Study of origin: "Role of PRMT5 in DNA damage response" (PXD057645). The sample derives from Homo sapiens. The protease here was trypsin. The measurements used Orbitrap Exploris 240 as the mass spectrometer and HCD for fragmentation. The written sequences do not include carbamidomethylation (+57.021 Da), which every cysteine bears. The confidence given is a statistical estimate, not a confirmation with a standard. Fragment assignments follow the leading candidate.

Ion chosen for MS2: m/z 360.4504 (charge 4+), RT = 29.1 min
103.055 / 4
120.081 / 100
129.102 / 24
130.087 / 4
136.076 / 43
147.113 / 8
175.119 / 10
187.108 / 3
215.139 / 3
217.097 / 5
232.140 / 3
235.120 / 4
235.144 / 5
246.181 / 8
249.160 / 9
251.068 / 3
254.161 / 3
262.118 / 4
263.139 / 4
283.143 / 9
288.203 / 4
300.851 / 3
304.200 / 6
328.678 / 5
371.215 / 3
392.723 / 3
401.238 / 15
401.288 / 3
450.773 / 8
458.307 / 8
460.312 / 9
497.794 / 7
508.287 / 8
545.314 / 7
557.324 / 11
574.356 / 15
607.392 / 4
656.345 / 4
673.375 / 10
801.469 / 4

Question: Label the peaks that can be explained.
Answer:
  120.081 F immonium
  136.076 Y immonium
  175.119 y1
  232.140 y2
  283.143 a2
  300.851 y8^3
  328.678 y6-17^2
  392.723 y7-17^2
  401.238 y7^2
  450.773 y8^2
  508.287 y9^2
  545.314 y5
  656.345 y6-17
  673.375 y6
  801.469 y7

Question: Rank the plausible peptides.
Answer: FYLDVKQNAKGR, 0.99

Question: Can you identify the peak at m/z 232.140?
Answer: For m/z 232.140, the assignment is y2: the last 2 residues (GR), charge 1+.

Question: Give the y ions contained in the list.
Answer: y1, y2, y5, y6, y7, y8 and y9.

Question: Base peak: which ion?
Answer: The ion observed at m/z 120.081 is F immonium. It represents the immonium ion of phenylalanine.